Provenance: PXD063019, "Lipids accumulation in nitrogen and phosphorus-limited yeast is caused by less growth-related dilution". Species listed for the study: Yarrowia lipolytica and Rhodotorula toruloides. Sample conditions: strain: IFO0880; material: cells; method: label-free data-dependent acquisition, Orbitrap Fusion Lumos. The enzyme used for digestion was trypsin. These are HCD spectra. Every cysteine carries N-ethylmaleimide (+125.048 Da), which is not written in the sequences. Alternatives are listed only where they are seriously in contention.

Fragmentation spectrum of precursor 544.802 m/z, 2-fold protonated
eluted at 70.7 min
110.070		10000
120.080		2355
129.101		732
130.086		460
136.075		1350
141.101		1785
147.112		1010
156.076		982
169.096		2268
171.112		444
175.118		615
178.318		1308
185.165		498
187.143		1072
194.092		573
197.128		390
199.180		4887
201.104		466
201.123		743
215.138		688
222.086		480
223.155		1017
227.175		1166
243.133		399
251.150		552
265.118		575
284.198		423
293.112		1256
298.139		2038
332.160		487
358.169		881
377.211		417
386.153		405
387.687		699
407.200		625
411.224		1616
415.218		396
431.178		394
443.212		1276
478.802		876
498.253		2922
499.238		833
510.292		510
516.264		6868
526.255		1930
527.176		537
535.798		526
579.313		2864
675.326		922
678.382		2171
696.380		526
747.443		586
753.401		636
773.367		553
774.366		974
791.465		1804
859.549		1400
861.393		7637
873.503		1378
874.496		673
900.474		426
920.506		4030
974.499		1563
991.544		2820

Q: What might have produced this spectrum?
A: PAEIVPATYK, probability 99%

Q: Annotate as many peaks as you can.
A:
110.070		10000 ?
120.080		2355 ?
129.101		732 y1-H2O+
130.086		460 y1-NH3+
136.075		1350 Imm-Y
141.101		1785 a2+
147.112		1010 y1+
156.076		982 ?
169.096		2268 b2+
171.112		444 ?
175.118		615 ?
178.318		1308 ?
185.165		498 ?
187.143		1072 ?
194.092		573 ?
197.128		390 ?
199.180		4887 ?
201.104		466 ?
201.123		743 ?
215.138		688 ?
222.086		480 ?
223.155		1017 ?
227.175		1166 ?
243.133		399 ?
251.150		552 ?
265.118		575 ?
284.198		423 ?
293.112		1256 ?
298.139		2038 b3+
332.160		487 ?
358.169		881 ?
377.211		417 ?
386.153		405 ?
387.687		699 ?
407.200		625 ?
411.224		1616 b4+
415.218		396 ?
431.178		394 ?
443.212		1276 ?
478.802		876 ?
498.253		2922 ?
499.238		833 ?
510.292		510 b5+
516.264		6868 ?
526.255		1930 ?
527.176		537 ?
535.798		526 precursor-H2O++
579.313		2864 y5+
675.326		922 ?
678.382		2171 b7+
696.380		526 ?
747.443		586 ?
753.401		636 ?
773.367		553 ?
774.366		974 ?
791.465		1804 y7+
859.549		1400 ?
861.393		7637 ?
873.503		1378 ?
874.496		673 ?
900.474		426 ?
920.506		4030 y8+
974.499		1563 ?
991.544		2820 y9+

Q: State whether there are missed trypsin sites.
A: Zero.